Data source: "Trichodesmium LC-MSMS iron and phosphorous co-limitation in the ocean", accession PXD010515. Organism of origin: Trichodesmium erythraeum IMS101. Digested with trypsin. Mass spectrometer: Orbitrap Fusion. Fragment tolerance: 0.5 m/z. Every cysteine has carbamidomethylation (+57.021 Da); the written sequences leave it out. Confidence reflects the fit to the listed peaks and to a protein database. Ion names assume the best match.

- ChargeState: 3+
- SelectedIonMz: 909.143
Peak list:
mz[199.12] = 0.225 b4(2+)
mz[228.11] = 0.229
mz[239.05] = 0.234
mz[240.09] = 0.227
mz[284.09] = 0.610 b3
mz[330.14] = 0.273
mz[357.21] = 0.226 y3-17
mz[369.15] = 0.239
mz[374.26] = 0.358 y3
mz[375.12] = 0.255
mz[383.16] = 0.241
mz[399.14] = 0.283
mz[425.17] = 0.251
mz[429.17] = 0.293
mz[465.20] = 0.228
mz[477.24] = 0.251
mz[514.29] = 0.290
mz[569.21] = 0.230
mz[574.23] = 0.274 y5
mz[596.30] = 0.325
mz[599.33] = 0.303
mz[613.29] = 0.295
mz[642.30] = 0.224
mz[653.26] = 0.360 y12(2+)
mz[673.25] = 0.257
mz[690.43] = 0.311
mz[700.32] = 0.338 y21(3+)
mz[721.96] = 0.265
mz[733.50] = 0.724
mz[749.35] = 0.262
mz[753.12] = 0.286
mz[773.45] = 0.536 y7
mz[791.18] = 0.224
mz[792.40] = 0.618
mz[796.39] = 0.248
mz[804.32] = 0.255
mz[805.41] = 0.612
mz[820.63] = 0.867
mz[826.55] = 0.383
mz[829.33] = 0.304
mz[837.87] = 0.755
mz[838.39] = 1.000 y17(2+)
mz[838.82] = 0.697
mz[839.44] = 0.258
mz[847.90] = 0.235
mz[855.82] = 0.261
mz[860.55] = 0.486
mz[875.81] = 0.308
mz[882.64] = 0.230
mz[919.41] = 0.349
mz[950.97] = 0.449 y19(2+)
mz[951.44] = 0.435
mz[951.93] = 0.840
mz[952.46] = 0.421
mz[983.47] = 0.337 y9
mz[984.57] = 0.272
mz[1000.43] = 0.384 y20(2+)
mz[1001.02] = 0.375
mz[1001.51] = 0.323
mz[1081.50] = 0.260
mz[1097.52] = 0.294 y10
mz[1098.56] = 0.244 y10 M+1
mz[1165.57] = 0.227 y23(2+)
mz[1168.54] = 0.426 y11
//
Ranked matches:
1) IGIIDDVVPEPSGGAHANPLQAAENLK 90%
PTMs: none; Order not fixed by the main ion series: I1-I3, P9-E10, P11-A15, P19-L20, Q21-A22, A23-E24, N25-K27